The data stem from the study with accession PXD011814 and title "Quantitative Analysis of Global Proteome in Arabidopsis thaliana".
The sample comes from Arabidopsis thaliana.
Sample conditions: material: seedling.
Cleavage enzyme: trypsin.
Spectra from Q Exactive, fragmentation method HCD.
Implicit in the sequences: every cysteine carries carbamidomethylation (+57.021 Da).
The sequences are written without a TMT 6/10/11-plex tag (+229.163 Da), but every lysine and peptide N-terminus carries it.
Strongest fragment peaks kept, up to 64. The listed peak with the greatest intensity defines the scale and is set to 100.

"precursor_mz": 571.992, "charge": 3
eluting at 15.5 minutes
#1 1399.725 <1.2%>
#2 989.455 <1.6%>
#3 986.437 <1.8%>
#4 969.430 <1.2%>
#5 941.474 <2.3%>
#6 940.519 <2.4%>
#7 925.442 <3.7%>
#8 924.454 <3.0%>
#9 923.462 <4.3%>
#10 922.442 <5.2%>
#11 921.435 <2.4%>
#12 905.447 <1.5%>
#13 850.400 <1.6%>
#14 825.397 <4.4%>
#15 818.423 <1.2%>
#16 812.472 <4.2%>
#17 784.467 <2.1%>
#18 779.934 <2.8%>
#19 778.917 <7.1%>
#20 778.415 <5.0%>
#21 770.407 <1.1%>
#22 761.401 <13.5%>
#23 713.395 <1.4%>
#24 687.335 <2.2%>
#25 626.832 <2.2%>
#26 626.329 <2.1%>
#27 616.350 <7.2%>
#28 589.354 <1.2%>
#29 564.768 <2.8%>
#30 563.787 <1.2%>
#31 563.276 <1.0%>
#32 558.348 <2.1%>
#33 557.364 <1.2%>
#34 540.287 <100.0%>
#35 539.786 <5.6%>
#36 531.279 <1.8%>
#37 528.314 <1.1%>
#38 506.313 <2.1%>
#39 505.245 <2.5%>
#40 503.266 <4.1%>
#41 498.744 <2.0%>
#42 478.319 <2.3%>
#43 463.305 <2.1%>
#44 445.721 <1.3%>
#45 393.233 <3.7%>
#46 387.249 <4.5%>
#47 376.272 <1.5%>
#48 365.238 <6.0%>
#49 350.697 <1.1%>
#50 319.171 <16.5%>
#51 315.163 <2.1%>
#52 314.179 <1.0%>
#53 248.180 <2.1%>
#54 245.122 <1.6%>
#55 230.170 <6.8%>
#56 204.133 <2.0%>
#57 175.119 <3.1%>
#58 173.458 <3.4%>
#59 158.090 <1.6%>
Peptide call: AKDYAEDSK (very likely)
Chemical formula: C67[13C]12H127N14[15N]3O24; Calculated mass: 1712.9554 Da; Intensity explained: 17%; Bond coverage: 4 of 8; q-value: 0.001; Order taken from the database: A1-D3, A5-D7
Fragment annotation:
230.17,tag ion
376.27,y1
387.25,b3²⁺
463.31,y2
626.33,b7²⁺
626.83,b7²⁺ 13C
761.40,y5-NH3
778.42,y5
923.46,y6-H2O
924.45,y6-NH3
941.47,y6